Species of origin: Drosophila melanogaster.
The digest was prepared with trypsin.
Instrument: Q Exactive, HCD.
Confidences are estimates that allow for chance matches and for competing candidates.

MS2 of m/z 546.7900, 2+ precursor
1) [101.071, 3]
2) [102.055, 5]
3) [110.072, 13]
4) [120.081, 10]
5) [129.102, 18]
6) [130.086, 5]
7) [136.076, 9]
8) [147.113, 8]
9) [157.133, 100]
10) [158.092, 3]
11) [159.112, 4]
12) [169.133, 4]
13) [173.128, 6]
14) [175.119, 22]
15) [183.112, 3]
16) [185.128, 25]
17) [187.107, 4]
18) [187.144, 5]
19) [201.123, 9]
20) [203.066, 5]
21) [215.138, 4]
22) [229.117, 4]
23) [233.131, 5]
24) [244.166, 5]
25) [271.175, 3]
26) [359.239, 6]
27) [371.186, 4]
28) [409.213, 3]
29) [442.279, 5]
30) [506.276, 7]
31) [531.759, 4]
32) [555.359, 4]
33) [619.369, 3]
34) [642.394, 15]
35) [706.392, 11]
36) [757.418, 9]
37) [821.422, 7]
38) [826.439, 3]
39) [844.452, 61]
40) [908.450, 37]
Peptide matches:
- AISDSLM(ox)AIR | 99%
Error: +0.9 ppm
Cleavages seen: 6 of 9
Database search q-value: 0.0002
From protein: Discs large 5, isoform A (Dlg5, Q9VKG8)
Protein positions: 378-387
Protein's organism: Drosophila melanogaster
Neutral mass: 1091.565 Da
Order taken from the database: A1-I2, S5-L6, A8-I9
Fragment ions: 175.12 y1 +R, 359.24 y3 +AI, 506.28 y4 +M(ox), 706.39 y6 +SL, 821.42 y7 +D, 908.45 y8 +S, 185.13 b2 +AI, 158.09 y1-NH3, 271.18 y2-NH3, 442.28 y4-CH4SO, 555.36 y5-CH4SO, 642.39 y6-CH4SO, 757.42 y7-CH4SO, 844.45 y8-CH4SO, 157.13 a2, 244.17 a3, 173.13 internal IS-CO, 183.11 internal IS-H2O, 201.12 internal IS, 203.07 internal SD